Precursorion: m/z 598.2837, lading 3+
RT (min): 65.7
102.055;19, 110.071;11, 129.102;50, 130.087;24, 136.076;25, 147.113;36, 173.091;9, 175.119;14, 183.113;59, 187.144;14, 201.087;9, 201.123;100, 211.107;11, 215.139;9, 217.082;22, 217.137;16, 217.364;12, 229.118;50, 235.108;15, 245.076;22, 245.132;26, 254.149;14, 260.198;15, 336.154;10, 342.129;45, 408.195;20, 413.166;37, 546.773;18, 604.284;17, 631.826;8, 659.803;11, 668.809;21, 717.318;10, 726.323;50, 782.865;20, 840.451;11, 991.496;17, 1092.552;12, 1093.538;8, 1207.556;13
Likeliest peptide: EVLDEDTDEEKETLK
Chance of being right: 0.99
PTMs: none
Intensity explained: 62%
Backbone bonds with an ion: 8 of 14
Protein: Rab GTPase-activating protein 1 (RABGAP1, Q9Y3P9)
Protein positions: 990-1004
Order taken from the database: E1-V2, D8-T13
Annotated peaks: 147.113 y1+, 260.198 y2+, 991.496 y8+, 1092.552 y9+, 546.773 y9++, 1207.556 y10+, 604.284 y10++, 668.809 y11++, 726.323 y12++, 782.865 y13++, 229.118 b2+, 129.102 y1-H2O+, 130.087 y1-NH3+, 659.803 y11-H2O++, 717.318 y12-H2O++, 211.107 b2-H2O+, 102.055 a1+, 201.123 a2+, 187.144 TL-CO internal, 215.139 TL internal, 217.082 DT internal, 245.076 DE internal

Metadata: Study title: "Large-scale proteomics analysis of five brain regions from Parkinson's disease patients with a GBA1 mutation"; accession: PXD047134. Taxon: Homo sapiens. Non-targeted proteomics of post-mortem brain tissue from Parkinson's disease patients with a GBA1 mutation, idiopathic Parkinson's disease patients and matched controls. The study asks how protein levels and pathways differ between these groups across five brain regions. Recorded for this sample: material: brain tissue; clinical group: control. Digestion protease: trypsin. Peptides were fragmented with HCD and the spectra were recorded on Q Exactive HF.